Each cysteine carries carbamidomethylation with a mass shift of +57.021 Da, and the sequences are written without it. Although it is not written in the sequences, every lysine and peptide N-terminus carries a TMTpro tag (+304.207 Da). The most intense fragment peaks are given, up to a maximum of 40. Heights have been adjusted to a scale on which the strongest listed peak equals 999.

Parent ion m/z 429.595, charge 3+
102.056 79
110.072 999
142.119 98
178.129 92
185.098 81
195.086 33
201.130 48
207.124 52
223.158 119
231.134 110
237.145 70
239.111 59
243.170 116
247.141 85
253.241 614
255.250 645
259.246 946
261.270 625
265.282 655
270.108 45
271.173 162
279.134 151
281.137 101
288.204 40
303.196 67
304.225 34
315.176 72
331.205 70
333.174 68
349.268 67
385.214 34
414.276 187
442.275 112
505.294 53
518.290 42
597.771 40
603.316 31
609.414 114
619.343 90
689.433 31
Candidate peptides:
#1 HILTTELR (95%)
Modified residues: only the fixed ones
Elemental formula: C51[13C]7H100N14[15N]2O16
Backbone bonds with an ion: 4 of 7
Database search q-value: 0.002
Observed mass: 1285.763 Da
Order taken from the database: T5-E6, L7-R8
Peak labels:
y2: 288.204
y4: 518.290
y5: 619.343
b1: 442.275
y2-NH3: 271.173
a1: 414.276
imm(E): 102.056
imm(H): 110.072

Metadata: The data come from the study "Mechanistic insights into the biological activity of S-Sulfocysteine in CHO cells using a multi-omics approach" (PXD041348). The origin of the sample is Cricetulus griseus. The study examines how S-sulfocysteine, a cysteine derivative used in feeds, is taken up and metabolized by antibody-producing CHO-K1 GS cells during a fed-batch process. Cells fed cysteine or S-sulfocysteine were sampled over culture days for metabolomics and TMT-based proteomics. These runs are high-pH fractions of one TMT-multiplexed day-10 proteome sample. Sample details: run type: fraction series; strain: CHO-K1 GS; material: cells; extract: tryptic peptides, high pH reversed-phase fraction; fraction: fraction 3. The protease used was trypsin. Instrument of acquisition: timsTOF Pro.